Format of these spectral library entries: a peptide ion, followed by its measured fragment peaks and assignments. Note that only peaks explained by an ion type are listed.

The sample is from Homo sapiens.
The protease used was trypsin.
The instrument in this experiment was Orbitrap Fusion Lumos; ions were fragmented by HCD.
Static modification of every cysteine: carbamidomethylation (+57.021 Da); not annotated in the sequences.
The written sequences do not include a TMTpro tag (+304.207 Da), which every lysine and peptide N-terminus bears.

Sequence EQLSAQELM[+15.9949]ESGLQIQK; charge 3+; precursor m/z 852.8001
[
200.103 = 5 internal-AQ,
214.155 = 5 internal-QL-CO,
242.149 = 11 internal-QL,
258.108 = 14 internal-QE,
259.074 = 7 internal-M[+15.9949]E-H2O,
261.126 = 6 internal-LM[+15.9949],
277.085 = 25 internal-M[+15.9949]E,
299.171 = 5 internal-GLQ,
305.214 = 9 intact tag,
329.145 = 5 internal-AQE,
372.158 = 7 internal-ELM[+15.9949]-H2O,
390.169 = 11 internal-ELM[+15.9949],
434.257 = 15 b1,
451.320 = 66 y1,
561.369 = 9 y2-H2O,
562.316 = 22 b2,
562.352 = 22 y2-NH3,
579.378 = 100 y2,
647.405 = 6 a3,
675.400 = 38 b3,
692.463 = 71 y3,
744.421 = 7 b4-H2O,
762.432 = 40 b4,
802.510 = 4 y4-H2O,
803.496 = 15 y4-NH3,
815.458 = 12 b5-H2O,
820.521 = 33 y4,
833.469 = 42 b5,
933.533 = 4 a6,
933.605 = 7 y5,
961.527 = 48 b6,
990.626 = 18 y6,
1062.575 = 6 a7,
1077.657 = 15 y7,
1090.569 = 66 b7,
1185.644 = 4 b8-H2O,
1186.637 = 6 b8-NH3,
1203.653 = 41 b8,
1206.703 = 5 y8,
1350.689 = 9 b9
]
How sure: firm

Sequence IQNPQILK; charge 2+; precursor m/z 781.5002
[
305.214 = 26 intact tag,
390.304 = 15 a1,
418.299 = 51 b1,
451.321 = 33 y1,
546.358 = 28 b2,
564.405 = 41 y2,
632.407 = 9 a3,
660.400 = 76 b3,
677.490 = 19 y3,
772.987 = 13 p-NH3²⁺,
885.511 = 29 b5,
902.600 = 100 y5,
998.595 = 28 b6,
1016.641 = 32 y6,
1111.672 = 18 b7,
1144.703 = 18 y7
]
How sure: firm

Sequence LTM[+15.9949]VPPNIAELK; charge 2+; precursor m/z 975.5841
[
305.214 = 15 intact tag,
390.303 = 11 a1,
418.299 = 43 b1,
451.320 = 34 y1,
519.347 = 24 b2,
564.404 = 26 y2,
593.362 = 16 y8²⁺,
602.383 = 30 b3-CH4SO,
666.382 = 46 b3,
693.447 = 15 y3,
701.452 = 49 b4-CH4SO,
737.456 = 20 a4,
764.484 = 18 y4,
765.450 = 51 b4,
943.586 = 10 p-CH4SO²⁺,
1088.662 = 16 y7,
1185.716 = 100 y8
]
How sure: firm

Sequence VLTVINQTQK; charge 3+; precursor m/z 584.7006
[
212.102 = 3 internal-QT-H2O,
228.134 = 9 internal-IN,
230.113 = 4 internal-QT,
243.108 = 13 internal-NQ,
281.679 = 6 y2-NH3²⁺,
305.214 = 10 intact tag,
326.146 = 3 internal-NQT-H2O,
344.156 = 3 internal-NQT,
376.288 = 5 a1,
395.740 = 6 y4-H2O²⁺,
404.283 = 26 b1,
451.320 = 67 y1,
517.367 = 26 b2,
561.368 = 6 y2-H2O,
562.352 = 23 y2-NH3,
579.378 = 49 y2,
600.404 = 38 b3-H2O,
618.415 = 73 b3,
662.416 = 3 y3-H2O,
680.426 = 47 y3,
689.488 = 10 a4,
699.472 = 34 b4-H2O,
717.483 = 100 b4,
790.474 = 4 y4-H2O,
791.458 = 8 y4-NH3,
802.571 = 3 a5,
808.484 = 7 y4,
830.567 = 40 b5,
904.515 = 3 y5-H2O,
905.503 = 5 y5-NH3,
922.527 = 10 y5,
944.609 = 14 b6
]
How sure: firm

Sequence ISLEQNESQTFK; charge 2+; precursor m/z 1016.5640
[
305.214 = 39 intact tag,
390.304 = 35 a1,
418.299 = 100 b1,
451.320 = 89 y1,
505.331 = 46 b2,
598.388 = 59 y2,
618.415 = 34 b3,
699.437 = 57 y3,
747.457 = 67 b4,
827.495 = 24 y4,
875.516 = 39 b5,
914.527 = 58 y5,
989.559 = 26 b6,
1007.558 = 29 p-H2O²⁺,
1008.053 = 55 p-NH3²⁺,
1043.570 = 24 y6,
1118.602 = 50 b7,
1157.612 = 38 y7,
1205.633 = 24 b8,
1285.671 = 29 y8,
1333.693 = 29 b9,
1414.714 = 34 y9,
1434.739 = 26 b10,
1581.807 = 17 b11,
1614.831 = 54 y11
]
How sure: firm

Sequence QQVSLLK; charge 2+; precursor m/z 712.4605
[
305.214 = 30 intact tag,
405.279 = 12 a1,
433.274 = 66 b1,
451.321 = 100 y1,
533.339 = 8 a2,
561.332 = 53 b2,
564.405 = 50 y2,
632.406 = 19 a3,
660.401 = 66 b3,
677.490 = 28 y3,
703.454 = 8 p-H2O²⁺,
703.948 = 20 p-NH3²⁺,
729.422 = 7 b4-H2O,
747.434 = 44 b4,
764.522 = 83 y4,
832.522 = 8 a5,
842.507 = 20 b5-H2O,
860.518 = 51 b5,
863.590 = 31 y5,
973.602 = 61 b6,
991.648 = 29 y6
]
How sure: firm